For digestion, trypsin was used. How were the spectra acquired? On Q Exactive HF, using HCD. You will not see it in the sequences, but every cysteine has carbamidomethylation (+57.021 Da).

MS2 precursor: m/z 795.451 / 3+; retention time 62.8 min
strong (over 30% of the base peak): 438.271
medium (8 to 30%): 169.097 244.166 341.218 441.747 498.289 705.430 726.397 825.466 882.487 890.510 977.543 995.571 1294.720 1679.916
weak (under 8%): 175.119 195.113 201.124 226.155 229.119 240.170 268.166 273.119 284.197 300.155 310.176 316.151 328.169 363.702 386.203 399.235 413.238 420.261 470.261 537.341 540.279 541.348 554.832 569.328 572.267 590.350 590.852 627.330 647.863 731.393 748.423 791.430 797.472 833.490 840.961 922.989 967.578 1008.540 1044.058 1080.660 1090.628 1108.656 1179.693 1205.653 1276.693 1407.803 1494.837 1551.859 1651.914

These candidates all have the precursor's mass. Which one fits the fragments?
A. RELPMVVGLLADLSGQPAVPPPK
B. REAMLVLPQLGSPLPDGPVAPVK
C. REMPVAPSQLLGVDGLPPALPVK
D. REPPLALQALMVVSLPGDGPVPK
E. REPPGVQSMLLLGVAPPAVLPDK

Which one? A, RELPMVVGLLADLSGQPAVPPPK.

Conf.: 99%
What each peak is: 169.097 internal PA; 195.113 internal PP; 201.124 internal LS; 226.155 y(2)-H2O; 229.119 internal DL; 244.166 y(2); 268.166 internal PAV; 273.119 internal SGQ; 284.197 internal GLL; 300.155 internal LAD; 316.151 internal DLS; 328.169 internal PMV; 341.218 y(3); 363.702 b(6) 2+; 386.203 internal LSGQ; 399.235 b(3); 413.238 b(7) 2+; 420.261 y(4)-H2O; 438.271 y(4); 441.747 b(8) 2+; 498.289 b(9) 2+; 537.341 y(5); 554.832 b(10) 2+; 590.350 b(11) 2+; 590.852 b(11) 2+ isotope; 627.330 b(5); 647.863 b(12) 2+; 705.430 y(7); 726.397 b(6); 797.472 a(7); 825.466 b(7); 833.490 y(8); 882.487 b(8); 890.510 y(9); 967.578 a(9); 977.543 y(10); 995.571 b(9); 1080.660 a(10); 1090.628 y(11); 1108.656 b(10); 1179.693 b(11); 1205.653 y(12); 1276.693 y(13); 1294.720 b(12); 1407.803 b(13); 1494.837 b(14); 1551.859 b(15); 1651.914 a(16); 1679.916 b(16)